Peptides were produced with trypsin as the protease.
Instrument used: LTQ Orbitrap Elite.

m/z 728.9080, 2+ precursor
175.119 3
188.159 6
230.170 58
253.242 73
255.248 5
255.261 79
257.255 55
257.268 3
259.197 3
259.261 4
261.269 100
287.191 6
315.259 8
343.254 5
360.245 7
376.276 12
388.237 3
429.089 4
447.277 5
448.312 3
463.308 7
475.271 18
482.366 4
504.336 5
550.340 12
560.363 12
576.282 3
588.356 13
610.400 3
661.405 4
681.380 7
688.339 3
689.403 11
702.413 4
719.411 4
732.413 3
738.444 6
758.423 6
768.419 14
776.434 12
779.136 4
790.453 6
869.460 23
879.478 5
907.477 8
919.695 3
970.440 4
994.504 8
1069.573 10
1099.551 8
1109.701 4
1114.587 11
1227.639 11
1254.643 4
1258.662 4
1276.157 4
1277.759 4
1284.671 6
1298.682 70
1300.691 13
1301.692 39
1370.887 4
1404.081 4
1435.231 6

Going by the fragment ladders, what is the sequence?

The neutral mass of the precursor (m/z 728.9080, 2+) is 1455.801 Da.

y ladder as read from the C-terminus, with water plus a proton (19.018) as the base:
y1 376.276: +357.258 = K(+229.16)
y2 463.308: +87.032 = S
y3 550.340: +87.032 = S
y4 681.380: +131.040 = M
y5 768.419: +87.039 = S
y6 869.460: +101.041 = T
y8 1069.573: +200.113 = maybe L/I + S, or T + V; order not shown
Remaining mass between the last y ion and MH+: 387.24 = maybe A + S, or G + T, after taking off the terminal +229.16; order not shown

Start at 1.007 (a proton) and follow the b series from the N-terminus:
b1 287.191: +286.184 = G with the terminal +229.16
b2 388.237: +101.046 = T
b3 475.271: +87.034 = S
b4 588.356: +113.085 = L/I
b5 689.403: +101.047 = T
b6 776.434: +87.031 = S
b7 907.477: +131.043 = M
b8 994.504: +87.027 = S
From: last b ion; to: whole peptide (MH+ - H2O); difference: 444.29 = maybe K(+229.16) + S; order not shown

The match is (tmt)-GTSITSMSSK(tmt) (calculated mass 1455.801 Da). Telling L from I takes more than these masses.

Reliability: confident, 99%
Fragment annotation: 230.170 is whole tag | 869.460 is y6+ | 475.271 is b3+ | 768.419 is y5+ | 588.356 is b4+ | 550.340 is y3+ | 776.434 is b6+ | 376.276 is y1+ | 560.363 is a4+ | 689.403 is b5+ | 1069.573 is y8+ | 907.477 is b7+ | 994.504 is b8+ | 681.380 is y4+ | 463.308 is y2+ | 360.245 is a2+ | 758.423 is b6-H2O+ | 287.191 is b1+ | 447.277 is a3+ | 879.478 is a7+ | 661.405 is a5+ | 259.197 is a1+ | 388.237 is b2+